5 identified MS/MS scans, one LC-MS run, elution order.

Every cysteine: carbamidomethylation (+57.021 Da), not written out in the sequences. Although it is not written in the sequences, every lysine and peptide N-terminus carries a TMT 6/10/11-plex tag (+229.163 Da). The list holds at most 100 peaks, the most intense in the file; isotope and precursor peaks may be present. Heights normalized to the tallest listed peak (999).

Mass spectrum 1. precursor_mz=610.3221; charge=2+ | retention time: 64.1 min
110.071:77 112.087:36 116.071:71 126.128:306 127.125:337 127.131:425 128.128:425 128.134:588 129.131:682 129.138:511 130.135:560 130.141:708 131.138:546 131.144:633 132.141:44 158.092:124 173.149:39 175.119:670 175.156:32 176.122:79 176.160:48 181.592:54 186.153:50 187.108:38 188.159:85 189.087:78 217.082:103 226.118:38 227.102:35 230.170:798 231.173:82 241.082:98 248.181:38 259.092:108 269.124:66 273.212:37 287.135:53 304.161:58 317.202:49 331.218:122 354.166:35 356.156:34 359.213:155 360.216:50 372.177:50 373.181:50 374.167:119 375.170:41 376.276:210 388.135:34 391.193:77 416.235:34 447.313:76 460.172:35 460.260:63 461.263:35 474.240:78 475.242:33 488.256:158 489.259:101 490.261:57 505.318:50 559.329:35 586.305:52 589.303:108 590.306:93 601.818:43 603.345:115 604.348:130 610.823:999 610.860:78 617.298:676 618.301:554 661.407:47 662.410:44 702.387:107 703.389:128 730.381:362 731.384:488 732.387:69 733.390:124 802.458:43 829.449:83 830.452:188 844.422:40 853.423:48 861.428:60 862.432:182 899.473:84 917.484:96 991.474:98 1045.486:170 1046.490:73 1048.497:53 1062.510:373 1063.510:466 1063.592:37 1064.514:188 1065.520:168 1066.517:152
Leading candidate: EEELVSER - 99%
Intensity explained: 62%
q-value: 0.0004
Protein match: ATP-binding cassette, sub-family D (ALD), member 1 (ABCD1, A0A0B8S0C8)
Location: 374-381
Organism: Sus scrofa
Peak labels: 230.17 is tag ion, 130.14 is reporter, 129.13 is reporter, 617.30 is b3, 175.12 is y1, 131.14 is reporter, 128.13 is reporter, 130.14 is reporter, 618.30 is b3 iso1, 131.14 is reporter, 129.14 is reporter, 127.13 is reporter, 128.13 is reporter, 730.38 is b4, 127.13 is reporter, 126.13 is reporter, 488.26 is b2, 359.21 is b1, 158.09 is y1-NH3, 331.22 is a1, 374.17 is y3-NH3, 603.35 is y5, 589.30 is a3, 702.39 is a4, 489.26 is b2 iso1, 829.45 is b5, 231.17 is tag ion iso1, 176.12 is y1 iso1, 391.19 is y3, 460.26 is a2, 861.43 is y7, 304.16 is y2, 490.26 is b2 iso2, 287.14 is y2-NH3, 360.22 is b1 iso1, 373.18 is y3-H2O, 372.18 is internal-EEL, 132.14 is reporter iso1, 375.17 is y3-NH3 iso1, 112.09 is R-NH3 immonium, 461.26 is a2 iso1, 354.17 is internal-EEL-H2O

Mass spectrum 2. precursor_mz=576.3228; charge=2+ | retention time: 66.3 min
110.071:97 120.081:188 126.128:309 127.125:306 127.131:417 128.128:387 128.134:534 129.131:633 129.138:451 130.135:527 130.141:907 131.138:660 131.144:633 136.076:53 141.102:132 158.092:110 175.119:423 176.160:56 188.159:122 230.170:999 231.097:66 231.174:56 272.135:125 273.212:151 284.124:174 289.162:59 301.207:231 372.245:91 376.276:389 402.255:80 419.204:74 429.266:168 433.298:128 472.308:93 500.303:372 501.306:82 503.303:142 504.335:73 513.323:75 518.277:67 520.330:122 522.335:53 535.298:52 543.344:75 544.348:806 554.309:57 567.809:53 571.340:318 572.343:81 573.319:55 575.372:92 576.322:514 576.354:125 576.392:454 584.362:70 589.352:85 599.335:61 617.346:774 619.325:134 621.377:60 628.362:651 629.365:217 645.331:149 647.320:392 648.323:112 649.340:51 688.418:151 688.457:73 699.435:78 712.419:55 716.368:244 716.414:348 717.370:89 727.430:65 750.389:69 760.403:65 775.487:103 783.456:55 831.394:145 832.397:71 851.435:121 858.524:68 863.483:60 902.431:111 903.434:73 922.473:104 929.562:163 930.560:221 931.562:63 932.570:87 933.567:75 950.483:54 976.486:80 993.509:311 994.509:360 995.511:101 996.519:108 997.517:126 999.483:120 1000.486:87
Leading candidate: ATTNVFNR - 99%
Intensity explained: 53%
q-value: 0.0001
Peak labels: 230.17 is tag ion, 130.14 is reporter, 617.35 is b4, 131.14 is reporter, 129.13 is reporter, 131.14 is reporter, 128.13 is reporter, 130.14 is reporter, 576.32 is prec++, 129.14 is reporter, 175.12 is y1, 127.13 is reporter, 128.13 is reporter, 716.41 is b5, 126.13 is reporter, 127.13 is reporter, 301.21 is b1, 120.08 is F immonium, 688.42 is a5, 273.21 is a1, 503.30 is b3, 272.14 is y2-NH3, 851.44 is y7, 158.09 is y1-NH3, 589.35 is a4, 402.26 is b2, 419.20 is y3-NH3, 750.39 is y6, 518.28 is y4-NH3, 599.34 is b4-H2O, 863.48 is b6, 289.16 is y2, 231.17 is tag ion iso1, 567.81 is prec-NH3++, 535.30 is y4, 649.34 is y5

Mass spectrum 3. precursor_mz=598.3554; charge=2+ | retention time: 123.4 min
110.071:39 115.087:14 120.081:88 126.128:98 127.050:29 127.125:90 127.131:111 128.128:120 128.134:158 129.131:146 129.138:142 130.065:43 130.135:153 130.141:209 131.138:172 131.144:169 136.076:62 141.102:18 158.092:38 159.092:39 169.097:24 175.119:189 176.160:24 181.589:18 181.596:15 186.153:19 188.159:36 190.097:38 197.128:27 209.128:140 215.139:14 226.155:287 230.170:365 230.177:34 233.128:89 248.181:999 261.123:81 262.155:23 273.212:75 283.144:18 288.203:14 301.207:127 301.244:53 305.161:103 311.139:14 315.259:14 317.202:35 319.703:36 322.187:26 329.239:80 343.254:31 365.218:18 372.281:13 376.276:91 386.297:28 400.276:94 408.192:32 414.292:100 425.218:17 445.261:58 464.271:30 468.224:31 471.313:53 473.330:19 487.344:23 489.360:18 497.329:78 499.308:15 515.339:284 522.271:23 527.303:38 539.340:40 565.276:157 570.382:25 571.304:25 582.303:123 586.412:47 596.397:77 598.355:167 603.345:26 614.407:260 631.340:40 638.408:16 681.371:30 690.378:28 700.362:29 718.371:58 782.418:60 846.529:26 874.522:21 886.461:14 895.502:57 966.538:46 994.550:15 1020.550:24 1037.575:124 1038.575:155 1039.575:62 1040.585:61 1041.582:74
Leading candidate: ALTVPYFR - 99%
Intensity explained: 54%
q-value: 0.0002
Peak labels: 230.17 is tag ion, 515.34 is b3, 614.41 is b4, 130.14 is reporter, 175.12 is y1, 131.14 is reporter, 131.14 is reporter, 598.36 is prec++, 128.13 is reporter, 565.28 is y4-NH3, 130.14 is reporter, 129.13 is reporter, 129.14 is reporter, 301.21 is b1, 582.30 is y4, 128.13 is reporter, 127.13 is reporter, 305.16 is y2-NH3, 414.29 is b2, 126.13 is reporter, 127.13 is reporter, 120.08 is F immonium, 497.33 is b3-H2O, 596.40 is b4-H2O, 273.21 is a1, 136.08 is Y immonium, 782.42 is y6, 895.50 is y7, 586.41 is a4, 158.09 is y1-NH3, 408.19 is internal-PYF, 468.22 is y3-NH3, 681.37 is y5, 386.30 is a2, 322.19 is y2, 846.53 is a6, 487.34 is a3, 874.52 is b6, 283.14 is y4-NH3++

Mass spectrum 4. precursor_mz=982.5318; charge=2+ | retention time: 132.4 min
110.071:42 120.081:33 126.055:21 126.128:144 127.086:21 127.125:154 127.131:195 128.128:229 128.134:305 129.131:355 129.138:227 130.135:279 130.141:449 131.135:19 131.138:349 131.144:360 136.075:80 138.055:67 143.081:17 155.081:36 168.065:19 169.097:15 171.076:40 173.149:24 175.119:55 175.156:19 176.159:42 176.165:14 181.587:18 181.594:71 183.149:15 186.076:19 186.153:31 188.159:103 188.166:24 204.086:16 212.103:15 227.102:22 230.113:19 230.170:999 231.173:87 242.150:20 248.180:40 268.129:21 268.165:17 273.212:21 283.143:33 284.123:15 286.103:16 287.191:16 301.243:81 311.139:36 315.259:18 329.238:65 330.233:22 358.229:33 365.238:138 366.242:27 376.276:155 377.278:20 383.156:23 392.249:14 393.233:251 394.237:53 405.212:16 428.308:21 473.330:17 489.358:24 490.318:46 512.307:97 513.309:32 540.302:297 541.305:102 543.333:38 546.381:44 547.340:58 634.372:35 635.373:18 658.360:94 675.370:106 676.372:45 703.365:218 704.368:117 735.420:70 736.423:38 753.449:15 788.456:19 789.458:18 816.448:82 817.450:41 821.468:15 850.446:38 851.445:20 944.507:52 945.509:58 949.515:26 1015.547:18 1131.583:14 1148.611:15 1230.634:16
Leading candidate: YFYIQAVDTSGNK - 99%
Intensity explained: 81%
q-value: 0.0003
Peak labels: 230.17 is tag ion, 130.14 is reporter, 131.14 is reporter, 129.13 is reporter, 131.14 is reporter, 128.13 is reporter, 540.30 is b2, 130.14 is reporter, 393.23 is b1, 128.13 is reporter, 129.14 is reporter, 703.37 is b3, 127.13 is reporter, 376.28 is y1, 127.13 is reporter, 126.13 is reporter, 365.24 is a1, 704.37 is b3 iso1, 675.37 is a3, 541.31 is b2 iso1, 512.31 is a2, 231.17 is tag ion iso1, 816.45 is b4, 136.08 is Y immonium, 735.42 is y5, 547.34 is y3, 945.51 is b5 iso1, 394.24 is b1 iso1, 944.51 is b5, 490.32 is y2, 676.37 is a3 iso1, 817.45 is b4 iso1, 736.42 is y5 iso1, 850.45 is y6, 634.37 is y4, 120.08 is F immonium, 513.31 is a2 iso1, 366.24 is a1 iso1, 949.52 is y7, 851.45 is y6 iso1, 377.28 is y1 iso1, 131.14 is reporter, 788.46 is a4, 789.46 is a4 iso1, 635.37 is y4 iso1, 1015.55 is b6, 405.21 is internal-YIQ, 1148.61 is y9, 1131.58 is y9-NH3

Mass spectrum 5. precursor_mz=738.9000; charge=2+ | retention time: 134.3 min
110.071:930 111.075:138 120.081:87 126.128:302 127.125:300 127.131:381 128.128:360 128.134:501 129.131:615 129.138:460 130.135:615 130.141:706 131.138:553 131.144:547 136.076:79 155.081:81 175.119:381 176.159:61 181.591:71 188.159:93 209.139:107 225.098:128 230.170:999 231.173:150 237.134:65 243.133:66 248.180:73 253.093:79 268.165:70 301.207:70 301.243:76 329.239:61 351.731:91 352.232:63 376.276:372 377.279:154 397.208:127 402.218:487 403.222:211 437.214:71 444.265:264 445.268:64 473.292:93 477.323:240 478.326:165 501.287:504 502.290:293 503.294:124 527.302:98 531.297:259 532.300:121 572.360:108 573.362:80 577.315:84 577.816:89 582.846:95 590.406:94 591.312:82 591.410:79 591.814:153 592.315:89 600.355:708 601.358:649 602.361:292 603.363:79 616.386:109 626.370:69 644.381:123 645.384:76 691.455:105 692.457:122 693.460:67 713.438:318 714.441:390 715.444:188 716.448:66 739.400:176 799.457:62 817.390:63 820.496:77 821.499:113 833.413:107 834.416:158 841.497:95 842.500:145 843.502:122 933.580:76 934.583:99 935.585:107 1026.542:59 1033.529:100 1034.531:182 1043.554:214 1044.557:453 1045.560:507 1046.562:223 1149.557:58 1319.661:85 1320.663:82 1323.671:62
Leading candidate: VDSIPGLEFDR - 90%
Intensity explained: 41%
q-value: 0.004
Peak labels: 230.17 is tag ion, 130.14 is reporter, 129.13 is reporter, 130.14 is reporter, 131.14 is reporter, 131.14 is reporter, 128.13 is reporter, 129.14 is reporter, 127.13 is reporter, 175.12 is y1, 128.13 is reporter, 126.13 is reporter, 127.13 is reporter, 444.27 is b2, 531.30 is b3, 231.17 is tag ion iso1, 644.38 is b4, 532.30 is b3 iso1, 616.39 is a4, 833.41 is y7, 1033.53 is y9, 120.08 is F immonium, 301.24 is a1, 645.38 is b4 iso1, 437.21 is y3, 626.37 is b4-H2O, 445.27 is b2 iso1, 329.24 is b1
Likely also present: GDVVLQSDHVIETLTK, 3+, precursor 738.09. Ions: 376.28 is y1, 402.22 is b2, 477.32 is y2, 501.29 is b3, 590.41 is y3, 600.36 is b4, 691.46 is y4, 713.44 is b5, 820.50 is y5, 841.50 is b6, 933.58 is y6, 1043.55 is b8

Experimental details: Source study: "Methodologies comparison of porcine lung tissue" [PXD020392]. The biological source of the sample is Sus scrofa domesticus. The study compares lung proteomes of control pigs and pigs that breathed hydrogen sulfide, using this as a test case for MS2, SPS-MS3 and real-time-search MS3 acquisition of TMT-labelled peptides. All conditions are pooled in one TMT 11-plex, so each run holds a mix of control and H2S samples and differs only in acquisition method. Recorded for this sample: material: lung tissue; tmt mix: control and hydrogen sulfide inhalation lung samples; fraction: fraction 4. Protein cleavage by trypsin. These are HCD spectra acquired on Orbitrap Fusion Lumos.